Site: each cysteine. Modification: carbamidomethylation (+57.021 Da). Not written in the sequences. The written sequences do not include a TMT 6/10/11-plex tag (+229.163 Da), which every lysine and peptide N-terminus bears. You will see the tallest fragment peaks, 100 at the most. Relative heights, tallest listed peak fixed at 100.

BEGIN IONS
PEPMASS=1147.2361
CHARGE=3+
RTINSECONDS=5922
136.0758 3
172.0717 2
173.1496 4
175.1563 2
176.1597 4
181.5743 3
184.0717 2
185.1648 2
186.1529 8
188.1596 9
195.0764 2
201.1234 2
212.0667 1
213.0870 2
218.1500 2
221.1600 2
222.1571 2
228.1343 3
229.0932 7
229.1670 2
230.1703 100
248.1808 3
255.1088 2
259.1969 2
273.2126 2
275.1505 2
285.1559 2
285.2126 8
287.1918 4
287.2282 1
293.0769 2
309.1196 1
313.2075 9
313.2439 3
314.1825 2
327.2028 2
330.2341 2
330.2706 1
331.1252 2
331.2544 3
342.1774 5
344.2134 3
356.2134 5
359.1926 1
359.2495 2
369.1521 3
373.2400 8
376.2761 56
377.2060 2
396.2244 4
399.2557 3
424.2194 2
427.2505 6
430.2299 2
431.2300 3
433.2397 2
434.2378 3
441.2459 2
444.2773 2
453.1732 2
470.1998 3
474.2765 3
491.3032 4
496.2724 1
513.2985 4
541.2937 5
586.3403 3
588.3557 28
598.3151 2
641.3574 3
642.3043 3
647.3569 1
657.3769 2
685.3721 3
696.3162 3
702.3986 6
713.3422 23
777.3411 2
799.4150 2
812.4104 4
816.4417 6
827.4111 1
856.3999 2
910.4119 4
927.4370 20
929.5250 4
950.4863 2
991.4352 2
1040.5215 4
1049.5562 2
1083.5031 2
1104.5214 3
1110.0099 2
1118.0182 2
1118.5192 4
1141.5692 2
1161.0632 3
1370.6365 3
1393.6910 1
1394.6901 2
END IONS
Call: M(ox)NNGDVDLTNDRYSMVGGNLVINNPDK (good)
PTMs: oxidation on M1
Calculated monoisotopic mass: 3438.6913 Da
Precursor error: -1.4 ppm
Share of listed intensity explained: 61%
Bonds covered: 10 of 26
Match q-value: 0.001
Source protein: Contactin-1 (Cntn1, P12960)
Protein's organism: Mus musculus
Annotated peaks: 136.0758: imm. Y, 229.0932: int. GGN, 230.1703: whole tag, 285.1559: int. GNL, 327.2028: int. NLV, 331.1252: int. TND, 342.1774: int. INN, 359.2495: y1-17, 376.2761: y1, 377.2060: b1, 427.2505: b2-64, 441.2459: int. VINN, 474.2765: y2-17, 491.3032: y2, 541.2937: b3-64, 588.3557: y3, 598.3151: b4-64, 702.3986: y4, 713.3422: b5-64, 777.3411: b5, 799.4150: y5-17, 812.4104: b6-64, 816.4417: y5, 927.4370: b7-64, 929.5250: y6, 991.4352: b7, 1040.5215: b8-64, 1104.5214: b8, 1141.5692: prec-17^3, 1370.6365: b11-64

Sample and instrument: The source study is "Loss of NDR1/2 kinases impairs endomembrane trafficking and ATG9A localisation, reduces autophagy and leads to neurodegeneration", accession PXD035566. The sample derives from Mus musculus. Hippocampus lysis, trypsin digestion, TMT 10-plex labelling, pooling, C18 cleanup, sequential TiO2/Fe-NTA phosphoenrichment (flow-through for total proteome), high-pH reversed-phase fractionation; DDA on Orbitrap Eclipse with HCD MS2 or SPS MS3. Recorded for this sample: strain: C57BL/6J background; material: hippocampus; time: postnatal day 20; extract: total proteome (phospho-enrichment flow-through), high-pH reversed-phase fraction; tmt mix: 5 control and 5 Ndr1/2 double knockout hippocampi; fraction: high-pH fraction 4. Proteins were subjected to digestion with trypsin. These are HCD spectra acquired on Orbitrap Eclipse.